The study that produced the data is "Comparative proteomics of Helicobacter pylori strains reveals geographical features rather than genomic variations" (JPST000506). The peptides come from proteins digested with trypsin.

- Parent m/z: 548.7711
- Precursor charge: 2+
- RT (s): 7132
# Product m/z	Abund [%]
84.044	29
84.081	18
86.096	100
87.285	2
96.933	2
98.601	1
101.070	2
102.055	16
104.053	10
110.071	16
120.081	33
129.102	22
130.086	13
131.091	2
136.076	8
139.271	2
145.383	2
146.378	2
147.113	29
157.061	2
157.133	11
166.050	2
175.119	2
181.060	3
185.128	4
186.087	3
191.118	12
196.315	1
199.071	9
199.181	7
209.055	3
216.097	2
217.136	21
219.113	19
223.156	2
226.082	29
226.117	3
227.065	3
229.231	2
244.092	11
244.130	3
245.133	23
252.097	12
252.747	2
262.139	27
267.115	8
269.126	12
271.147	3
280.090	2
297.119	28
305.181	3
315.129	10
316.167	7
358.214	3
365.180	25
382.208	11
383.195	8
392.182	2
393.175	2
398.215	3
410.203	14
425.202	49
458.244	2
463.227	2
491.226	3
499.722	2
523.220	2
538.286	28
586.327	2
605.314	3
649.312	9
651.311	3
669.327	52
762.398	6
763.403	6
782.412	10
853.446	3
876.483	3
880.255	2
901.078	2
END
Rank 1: ENAIMIYDK
Posterior probability: 0.50
Other contenders: ENALMIYDK (confidence 0.50)
Mass alone cannot separate the I and L versions.
Observed mass: 1095.528 Da
Peak identities under the best match:
imm(E-H2O): 84.044
imm(K-NH3): 84.081
imm(L/I): 86.096
a1: 102.055
imm(M): 104.053
y1-H2O: 129.102
y1-NH3: 130.086
y1-NH3 isotope: 131.091
imm(Y): 136.076
y1: 147.113
int(AI-CO): 157.133
int(AI): 185.128
int(NA): 186.087
a2: 216.097
int(IM-CO): 217.136
b2-H2O: 226.082
b2-NH3: 227.065
b2: 244.092
y2-H2O: 244.130
int(IM): 245.133
y2: 262.139
b3-H2O: 297.119
b3: 315.129
int(AIM): 316.167
int(IMI): 358.214
y6-NH3++: 383.195
int(IYD): 392.182
b4-H2O: 410.203
y3: 425.202
int(MIYD): 523.220
y4: 538.286
y5-H2O: 651.311
y5: 669.327
y6: 782.412
y7: 853.446